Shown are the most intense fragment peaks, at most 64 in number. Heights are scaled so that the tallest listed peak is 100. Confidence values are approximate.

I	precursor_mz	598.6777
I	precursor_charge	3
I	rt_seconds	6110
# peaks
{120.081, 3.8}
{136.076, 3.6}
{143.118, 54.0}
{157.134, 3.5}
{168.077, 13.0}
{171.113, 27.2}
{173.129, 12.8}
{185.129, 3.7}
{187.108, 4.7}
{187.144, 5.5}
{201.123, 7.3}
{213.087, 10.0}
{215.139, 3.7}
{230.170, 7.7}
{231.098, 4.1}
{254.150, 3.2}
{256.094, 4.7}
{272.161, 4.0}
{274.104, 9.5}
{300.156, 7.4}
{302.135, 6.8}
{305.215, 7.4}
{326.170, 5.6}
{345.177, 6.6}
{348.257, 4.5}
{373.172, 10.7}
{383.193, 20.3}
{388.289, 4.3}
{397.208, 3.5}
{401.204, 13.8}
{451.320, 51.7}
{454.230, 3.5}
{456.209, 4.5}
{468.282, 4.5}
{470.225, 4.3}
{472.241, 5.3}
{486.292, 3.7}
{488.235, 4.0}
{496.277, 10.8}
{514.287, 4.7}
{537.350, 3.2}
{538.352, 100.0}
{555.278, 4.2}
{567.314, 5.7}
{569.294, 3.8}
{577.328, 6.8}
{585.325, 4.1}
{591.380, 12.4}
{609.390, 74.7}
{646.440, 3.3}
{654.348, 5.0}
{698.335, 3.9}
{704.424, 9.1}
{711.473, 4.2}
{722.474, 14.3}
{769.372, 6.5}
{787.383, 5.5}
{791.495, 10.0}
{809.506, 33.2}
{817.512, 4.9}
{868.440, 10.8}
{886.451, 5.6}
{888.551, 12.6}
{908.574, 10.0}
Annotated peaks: 143.118 -> a2, 157.134 -> int IA-CO, 171.113 -> b2, 173.129 -> int SL-CO, 185.129 -> int IA, 187.108 -> int VS, 187.144 -> int TI-CO, 201.123 -> int SL, 213.087 -> int ET-H2O, 215.139 -> int TI, 231.098 -> int ET, 256.094 -> int ASD-H2O, 272.161 -> a3, 274.104 -> int ASD, 300.156 -> b3, 302.135 -> int SDV, 305.215 -> cleaved tag, 373.172 -> int ASDV, 383.193 -> b4-H2O, 401.204 -> b4, 451.320 -> y1, 486.292 -> a5, 496.277 -> b5-H2O, 514.287 -> b5, 538.352 -> y2, 567.314 -> b6-H2O, 585.325 -> b6, 591.380 -> y3-H2O, 609.390 -> y3, 654.348 -> b7-H2O, 722.474 -> y4, 769.372 -> b8-H2O, 787.383 -> b8, 791.495 -> y5-H2O, 809.506 -> y5, 868.440 -> b9-H2O, 886.451 -> b9, 908.574 -> y6
Possible peptides:
  GLETIASDVVSLASK(+304.21)	secure, 99%
Modifications: a TMTpro tag on K15
Formula: C72[13C]7H137N17[15N]2O27
Precursor error: +0.3 ppm
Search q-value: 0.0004
Protein match: Dihydrolipoyllysine-residue acetyltransferase component of pyruvate dehydrogenase complex, mitochondrial (Dlat, P08461)
Location: 518-532
Observed mass: 1793.011 Da
Order not shown by the fragments: G1-L2, S7-D8

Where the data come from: The biological source of the sample is Rattus norvegicus. Sample details: material: hippocampus; time: young adult (8 weeks old at start); tmt mix: ethanol gavage and water gavage rats; fraction: 3. The digest was prepared with trypsin. Data acquired on Q Exactive HF.